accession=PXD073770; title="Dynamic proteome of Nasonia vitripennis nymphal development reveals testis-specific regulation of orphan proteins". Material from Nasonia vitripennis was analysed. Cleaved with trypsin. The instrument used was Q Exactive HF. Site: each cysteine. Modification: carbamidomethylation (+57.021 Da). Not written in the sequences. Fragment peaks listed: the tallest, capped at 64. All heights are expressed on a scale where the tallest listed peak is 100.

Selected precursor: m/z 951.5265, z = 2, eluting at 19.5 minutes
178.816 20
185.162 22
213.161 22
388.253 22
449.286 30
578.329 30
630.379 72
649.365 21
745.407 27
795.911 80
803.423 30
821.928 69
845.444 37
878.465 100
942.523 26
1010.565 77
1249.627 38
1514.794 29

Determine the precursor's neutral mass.
The m/z less the proton mass (1.00728), all multiplied by 2, is 1901.038 Da.

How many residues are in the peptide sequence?
16 residues.

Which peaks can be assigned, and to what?
- y3 +QIK, 388.253
- y5 +IE, 630.379
- y6 +D, 745.407
- y8 +HK, 1010.565
- y13(2+), 795.911
- y14(2+) +V, 845.444
- b2 +LV, 213.161
- b4 +VH, 449.286
- b5 +E, 578.329
- b6 +A, 649.365
- b13, 1514.794
- b14(2+) +Q, 821.928
- b15(2+) +I, 878.465
- a2, 185.162
- precursor-H2O(2+), 942.523

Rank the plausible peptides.
LVVHEAKDHKDIEQIK
Est. probability: 0.99

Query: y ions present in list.
y3, y5, y6, y8, y13 and y14.

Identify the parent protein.
T-complex protein 1 subunit theta (100116313, A0A7M7J578), residues 146 to 161.